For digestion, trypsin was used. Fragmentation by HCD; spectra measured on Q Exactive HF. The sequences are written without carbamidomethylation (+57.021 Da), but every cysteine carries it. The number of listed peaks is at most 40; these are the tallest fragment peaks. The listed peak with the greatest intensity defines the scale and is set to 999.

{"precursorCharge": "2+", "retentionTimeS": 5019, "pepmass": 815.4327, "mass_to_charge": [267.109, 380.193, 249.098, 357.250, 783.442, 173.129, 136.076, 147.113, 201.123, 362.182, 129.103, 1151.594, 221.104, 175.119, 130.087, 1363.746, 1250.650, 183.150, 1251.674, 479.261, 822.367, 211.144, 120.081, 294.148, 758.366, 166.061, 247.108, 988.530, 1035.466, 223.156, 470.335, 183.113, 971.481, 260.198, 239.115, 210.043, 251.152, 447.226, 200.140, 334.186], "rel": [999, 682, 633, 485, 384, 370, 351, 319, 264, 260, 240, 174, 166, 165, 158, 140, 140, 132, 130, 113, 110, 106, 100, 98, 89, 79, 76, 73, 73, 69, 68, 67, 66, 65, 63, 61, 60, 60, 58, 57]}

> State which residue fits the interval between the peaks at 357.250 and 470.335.
The difference is 113.085, which corresponds to leucine or isoleucine (L/I), residue mass 113.084.

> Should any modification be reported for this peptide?
No.

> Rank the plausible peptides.
EHIVYNESSTLPLK - firm, 99%

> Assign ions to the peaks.
147.113 y1; 260.198 y2; 357.250 y3; 470.335 y4; 988.530 y9; 1151.594 y10; 1363.746 y12; 267.109 b2; 380.193 b3; 479.261 b4; 129.103 y1-H2O; 130.087 y1-NH3; 249.098 b2-H2O; 362.182 b3-H2O; 239.115 a2; 183.150 internal LP-CO; 211.144 internal LP; 223.156 internal HI-CO; 251.152 internal HI; 136.076 imm. Y